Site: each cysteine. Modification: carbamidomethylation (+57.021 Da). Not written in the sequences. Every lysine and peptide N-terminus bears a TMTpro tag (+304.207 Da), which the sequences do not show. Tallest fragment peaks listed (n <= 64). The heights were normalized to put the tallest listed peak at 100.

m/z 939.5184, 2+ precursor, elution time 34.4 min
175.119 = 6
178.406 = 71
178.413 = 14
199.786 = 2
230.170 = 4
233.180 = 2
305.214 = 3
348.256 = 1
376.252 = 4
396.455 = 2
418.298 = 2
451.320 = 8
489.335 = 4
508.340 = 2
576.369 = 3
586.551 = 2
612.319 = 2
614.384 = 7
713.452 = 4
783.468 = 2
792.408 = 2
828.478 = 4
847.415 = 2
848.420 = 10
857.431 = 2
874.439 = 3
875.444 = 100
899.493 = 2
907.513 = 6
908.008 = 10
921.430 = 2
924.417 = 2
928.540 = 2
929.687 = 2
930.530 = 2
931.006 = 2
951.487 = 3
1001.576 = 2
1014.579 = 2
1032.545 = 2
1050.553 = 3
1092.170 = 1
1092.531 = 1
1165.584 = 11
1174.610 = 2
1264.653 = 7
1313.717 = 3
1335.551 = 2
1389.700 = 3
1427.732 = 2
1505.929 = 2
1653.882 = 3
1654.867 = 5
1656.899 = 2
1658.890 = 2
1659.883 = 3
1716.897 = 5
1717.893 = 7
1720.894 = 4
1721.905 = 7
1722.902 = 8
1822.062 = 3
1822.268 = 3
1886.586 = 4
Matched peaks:
451.320  y1
614.384  y2
713.452  y3
828.478  y4
1014.579  y6
1174.610  y7
1389.700  y9
376.252  b1
489.335  b2
576.369  b3
951.487  b6
1050.553  b7
1165.584  b8
1264.653  b9
1032.545  b7-18
348.256  a1
931.006  precursor-17(2+)
305.214  whole tag
Best hit: ALSQCSVDVYK
Probability: 0.99
Formula: C70[13C]14H138N16[15N]4O25S; Bonds covered: 10 of 10; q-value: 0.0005; Protein: Dynactin subunit 1 (DCTN1, Q14203); Location: 673-683; Protein's organism: Homo sapiens; Termini: one end was not made by the enzyme; Order taken from the database: none

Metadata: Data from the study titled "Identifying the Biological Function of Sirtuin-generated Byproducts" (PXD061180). The sample under study is from Homo sapiens. The digesting enzyme was trypsin. Setup: Orbitrap Fusion Lumos, HCD.